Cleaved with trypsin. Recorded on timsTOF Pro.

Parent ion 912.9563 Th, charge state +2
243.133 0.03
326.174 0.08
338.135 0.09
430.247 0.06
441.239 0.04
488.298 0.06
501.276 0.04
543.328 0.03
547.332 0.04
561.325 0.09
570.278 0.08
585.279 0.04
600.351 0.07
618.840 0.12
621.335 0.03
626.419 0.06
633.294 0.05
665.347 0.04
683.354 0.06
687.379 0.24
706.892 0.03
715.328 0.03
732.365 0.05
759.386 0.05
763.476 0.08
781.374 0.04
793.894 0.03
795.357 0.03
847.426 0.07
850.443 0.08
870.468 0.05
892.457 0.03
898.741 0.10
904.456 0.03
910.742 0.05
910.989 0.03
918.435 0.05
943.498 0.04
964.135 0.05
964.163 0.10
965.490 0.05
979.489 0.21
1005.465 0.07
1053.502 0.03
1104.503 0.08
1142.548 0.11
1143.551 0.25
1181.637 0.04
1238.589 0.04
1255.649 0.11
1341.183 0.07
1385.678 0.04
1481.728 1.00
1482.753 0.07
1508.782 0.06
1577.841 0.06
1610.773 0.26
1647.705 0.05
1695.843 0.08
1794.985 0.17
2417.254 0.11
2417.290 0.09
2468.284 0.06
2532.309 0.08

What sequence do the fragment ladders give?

The precursor, m/z 912.9563 with charge state 2+, has neutral mass 1823.898 Da.

y ladder as read from the C-terminus, with water plus a proton (19.018) as the base:
y(n) 430.247: +411.229 = a gap, left open
y(n) 543.328: +113.081 = L/I
y(n) 600.351: +57.023 = G
y(n) 687.379: +87.028 = S
y(n) 850.443: +163.064 = Y
y(n) 979.489: +129.046 = E
y(n) 1142.548: +163.059 = Y
y(n) 1255.649: +113.101 = L/I
y(n) 1481.728: +226.079 = perhaps E + P (order unknown)
y(n) 1610.773: +129.045 = E
From the last y ion to the whole peptide (MH+): 214.13 = perhaps L/I + T (order unknown)

b series from the N-terminal end, starting value H+ (1.007):
b(n) 441.239: +440.232 = a gap, left open
b(n) 570.278: +129.039 = E
b(n) 683.354: +113.076 = L/I

b 441.239 plus y 1481.728 differs from the neutral mass plus two protons by 97.05 = P

That gives [gap 214.13]EPELYEYSGL[gap 411.229]; these steps do not settle the rest. Any L could be I.

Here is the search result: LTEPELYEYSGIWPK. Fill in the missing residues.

214.13 Da is LT, whose residues add up to 214.132.
411.229 Da is WPK, whose residues add up to 411.227.
Whole peptide: calculated 1823.898 Da, measured 1823.898.

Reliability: 99%
Annotated peaks: {"y12": 1481.73, "y13": 1610.77, "y6": 687.38, "y8": 979.49, "y9": 1142.55, "y10": 1255.65, "b5": 570.28, "y7": 850.44, "b3-H2O": 326.17, "y5": 600.35, "y3": 430.25, "b6": 683.35, "y12-H2O++": 732.37, "b6-H2O": 665.35, "y10-NH3": 1238.59, "b4": 441.24, "y4": 543.33, "p-NH3++": 904.46, "int(EL)": 243.13, "int(PELYEY)": 795.36}